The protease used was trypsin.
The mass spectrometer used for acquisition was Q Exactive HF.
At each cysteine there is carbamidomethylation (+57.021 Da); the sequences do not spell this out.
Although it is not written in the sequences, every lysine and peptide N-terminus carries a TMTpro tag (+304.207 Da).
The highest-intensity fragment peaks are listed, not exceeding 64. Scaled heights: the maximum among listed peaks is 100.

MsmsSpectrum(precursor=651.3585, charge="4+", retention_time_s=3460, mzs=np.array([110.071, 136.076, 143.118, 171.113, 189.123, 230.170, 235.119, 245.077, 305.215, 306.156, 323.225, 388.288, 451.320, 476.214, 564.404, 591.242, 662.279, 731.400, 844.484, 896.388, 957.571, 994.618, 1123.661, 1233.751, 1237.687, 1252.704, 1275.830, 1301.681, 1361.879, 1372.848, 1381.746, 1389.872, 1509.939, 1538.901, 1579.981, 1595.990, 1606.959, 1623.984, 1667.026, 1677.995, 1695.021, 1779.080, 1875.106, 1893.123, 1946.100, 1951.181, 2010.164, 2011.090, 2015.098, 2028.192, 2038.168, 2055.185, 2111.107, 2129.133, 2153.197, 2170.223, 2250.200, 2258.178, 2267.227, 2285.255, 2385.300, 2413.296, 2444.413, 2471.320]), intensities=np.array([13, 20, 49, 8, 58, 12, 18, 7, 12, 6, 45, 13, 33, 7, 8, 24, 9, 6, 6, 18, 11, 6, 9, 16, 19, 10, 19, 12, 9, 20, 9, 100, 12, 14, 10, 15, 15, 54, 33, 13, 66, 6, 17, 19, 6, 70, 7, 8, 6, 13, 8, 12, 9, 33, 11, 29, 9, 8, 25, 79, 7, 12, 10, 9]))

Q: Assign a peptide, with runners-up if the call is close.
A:
  NPQSILKPHAPTYNDEGL (99%)

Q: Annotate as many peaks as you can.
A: [(189.123, "y2"), (731.400, "b4"), (844.484, "b5"), (957.571, "b6"), (1389.872, "b7"), (1623.984, "b9"), (1695.021, "b10"), (1893.123, "b12"), (2170.223, "b14"), (2285.255, "b15"), (2471.320, "b17"), (171.113, "y2-H2O"), (1372.848, "b7-NH3"), (1606.959, "b9-NH3"), (1677.995, "b10-NH3"), (1875.106, "b12-H2O"), (2038.168, "b13-H2O"), (2153.197, "b14-NH3"), (2267.227, "b15-H2O"), (1361.879, "a7"), (1595.990, "a9"), (1667.026, "a10"), (235.119, "PH internal"), (245.077, "DE internal"), (306.156, "PHA internal"), (476.214, "PTYN internal"), (591.242, "PTYND internal"), (110.071, "imm(H)"), (136.076, "imm(Y)"), (305.215, "intact tag")]

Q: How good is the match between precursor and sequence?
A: With a calculated m/z of 651.3585, the error comes to 0.0 ppm.

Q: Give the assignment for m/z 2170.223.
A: Ion: b14. m/z: 2170.223. Corresponds to the first 14 residues (NPQSILKPHAPTYN), charge 1+.

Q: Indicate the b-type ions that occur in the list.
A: b4, b5, b6, b7, b9, b10, b12, b14, b15 and b17.